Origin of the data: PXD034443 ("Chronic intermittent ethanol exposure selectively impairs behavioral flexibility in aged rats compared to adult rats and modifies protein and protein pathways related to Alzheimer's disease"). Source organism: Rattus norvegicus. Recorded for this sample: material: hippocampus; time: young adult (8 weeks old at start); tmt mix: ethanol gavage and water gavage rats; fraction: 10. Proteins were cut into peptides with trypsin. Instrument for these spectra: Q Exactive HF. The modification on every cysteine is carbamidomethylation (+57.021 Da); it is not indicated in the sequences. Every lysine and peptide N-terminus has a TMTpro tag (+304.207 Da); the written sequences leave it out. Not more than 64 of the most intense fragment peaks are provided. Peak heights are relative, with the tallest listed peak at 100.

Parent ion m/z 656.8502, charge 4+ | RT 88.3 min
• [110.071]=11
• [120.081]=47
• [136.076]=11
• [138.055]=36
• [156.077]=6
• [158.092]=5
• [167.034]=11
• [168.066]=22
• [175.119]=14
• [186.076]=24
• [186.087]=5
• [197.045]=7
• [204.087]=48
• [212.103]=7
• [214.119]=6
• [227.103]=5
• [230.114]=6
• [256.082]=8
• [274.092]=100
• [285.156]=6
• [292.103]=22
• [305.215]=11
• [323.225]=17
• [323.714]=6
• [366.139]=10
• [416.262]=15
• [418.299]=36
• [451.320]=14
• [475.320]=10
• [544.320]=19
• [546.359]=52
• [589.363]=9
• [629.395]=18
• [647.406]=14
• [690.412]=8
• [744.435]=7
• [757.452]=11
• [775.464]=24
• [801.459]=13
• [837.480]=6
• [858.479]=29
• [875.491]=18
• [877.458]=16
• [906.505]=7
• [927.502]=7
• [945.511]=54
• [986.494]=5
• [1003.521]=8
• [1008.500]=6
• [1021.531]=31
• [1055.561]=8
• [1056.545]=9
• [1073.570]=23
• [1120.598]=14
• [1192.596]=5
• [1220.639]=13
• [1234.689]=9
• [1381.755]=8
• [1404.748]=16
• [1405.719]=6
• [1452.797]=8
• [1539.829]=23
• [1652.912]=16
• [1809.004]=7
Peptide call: IQTQMDVVNAFQSGGSIQGALR
Chance of being right: 99%
Molecular formula: C106[13C]7H187N31[15N]2O36S; Intensity explained: 51%; Cleavages seen: 17 of 21; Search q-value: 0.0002; Neutral mass: 2623.372 Da
Labelled peaks:
y1+: 175.119
y4+: 416.262
y5+: 544.320
y7+: 744.435
y8+: 801.459
y9+: 858.479
y10+: 945.511
y11+: 1073.570
y12+: 1220.639
y14+: 1405.719
b1+: 418.299
b2+: 546.359
b3+: 647.406
b4+: 775.464
b5+: 906.505
b6+: 1021.531
b7+: 1120.598
b10+: 1404.748
y1-NH3+: 158.092
y10-H2O+: 927.502
y11-H2O+: 1055.561
y11-NH3+: 1056.545
b3-H2O+: 629.395
b4-H2O+: 757.452
b6-H2O+: 1003.521
NA internal: 186.087
QT-H2O internal: 212.103
VN internal: 214.119
QT internal: 230.114
VNA internal: 285.156
imm F: 120.081
tag ion: 305.215